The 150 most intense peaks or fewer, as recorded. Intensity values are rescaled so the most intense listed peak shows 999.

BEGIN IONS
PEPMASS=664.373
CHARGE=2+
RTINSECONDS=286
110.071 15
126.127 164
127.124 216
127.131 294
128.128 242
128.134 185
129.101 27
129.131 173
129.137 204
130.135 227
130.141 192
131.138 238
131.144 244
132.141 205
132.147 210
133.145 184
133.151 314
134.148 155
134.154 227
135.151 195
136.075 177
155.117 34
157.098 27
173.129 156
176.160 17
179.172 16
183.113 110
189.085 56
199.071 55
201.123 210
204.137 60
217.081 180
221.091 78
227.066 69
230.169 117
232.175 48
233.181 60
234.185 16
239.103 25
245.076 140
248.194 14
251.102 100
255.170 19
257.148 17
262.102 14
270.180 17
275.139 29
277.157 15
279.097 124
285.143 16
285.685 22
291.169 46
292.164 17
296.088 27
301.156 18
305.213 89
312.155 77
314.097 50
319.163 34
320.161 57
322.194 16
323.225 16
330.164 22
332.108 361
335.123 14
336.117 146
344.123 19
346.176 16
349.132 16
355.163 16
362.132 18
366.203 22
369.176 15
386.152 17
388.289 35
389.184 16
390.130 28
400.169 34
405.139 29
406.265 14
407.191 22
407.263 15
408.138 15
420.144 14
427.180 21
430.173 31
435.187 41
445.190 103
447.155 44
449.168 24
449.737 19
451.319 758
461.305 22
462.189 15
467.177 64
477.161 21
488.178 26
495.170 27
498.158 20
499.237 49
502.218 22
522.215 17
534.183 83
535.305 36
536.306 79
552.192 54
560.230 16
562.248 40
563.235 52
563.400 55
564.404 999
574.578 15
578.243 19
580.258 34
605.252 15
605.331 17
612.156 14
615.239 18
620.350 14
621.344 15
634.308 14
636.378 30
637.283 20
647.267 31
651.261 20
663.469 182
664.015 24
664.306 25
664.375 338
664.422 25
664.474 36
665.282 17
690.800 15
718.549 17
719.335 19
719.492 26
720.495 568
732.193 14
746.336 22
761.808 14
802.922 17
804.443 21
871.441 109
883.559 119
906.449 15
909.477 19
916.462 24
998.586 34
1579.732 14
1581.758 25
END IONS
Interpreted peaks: 451.319 -> y1, 564.404 -> y2, 720.495 -> y4, 883.559 -> y5, 998.586 -> y6, 201.123 -> b2, 330.164 -> b3, 445.190 -> b4, 183.113 -> b2-H2O, 312.155 -> b3-H2O, 427.180 -> b4-H2O, 647.267 -> b6-H2O, 746.336 -> b7-H2O, 173.129 -> a2, 664.375 -> parent²⁺, 129.101 -> GV-CO internal, 157.098 -> GV internal, 189.085 -> SE-CO internal, 199.071 -> SE-H2O internal, 217.081 -> SE internal, 221.091 -> YG internal, 227.066 -> ED-H2O internal, 245.076 -> ED internal, 251.102 -> DY-CO internal, 270.180 -> GVL internal, 279.097 -> DY internal, 314.097 -> SED-H2O internal, 320.161 -> YGV internal, 332.108 -> SED internal, 336.117 -> DYG internal, 390.130 -> EDY-H2O internal, 408.138 -> EDY internal, 435.187 -> DYGV internal, 495.170 -> SEDY internal, 136.075 -> immonium Y, 305.213 -> tag ion, 126.127 -> tag reporter, 127.124 -> tag reporter, 127.131 -> tag reporter, 128.128 -> tag reporter, 128.134 -> tag reporter, 129.131 -> tag reporter, 129.137 -> tag reporter, 130.135 -> tag reporter, 130.141 -> tag reporter, 131.138 -> tag reporter, 131.144 -> tag reporter, 132.141 -> tag reporter, 132.147 -> tag reporter, 133.145 -> tag reporter, 133.151 -> tag reporter, 134.148 -> tag reporter, 134.154 -> tag reporter, 135.151 -> tag reporter
Best match: LSEDYGVLK[TMTpro], probability 99%
Monoisotopic mass: 1326.7356 Da; Share of listed intensity explained: 77%; Protein match: Peroxiredoxin-2 (PRDX2, P32119); Location: 111-119; Species: Homo sapiens; Order not shown by the fragments: L1-S2, G6-V7

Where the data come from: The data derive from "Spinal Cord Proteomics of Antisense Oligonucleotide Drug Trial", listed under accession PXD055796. The sample was taken from Homo sapiens. Sample conditions: run type: fraction series; material: spinal cord tissue; extract: high-pH reversed-phase peptide fraction; fraction: 54. Enzymatic digestion was performed using trypsin. Spectra were recorded on Orbitrap Astral using HCD fragmentation.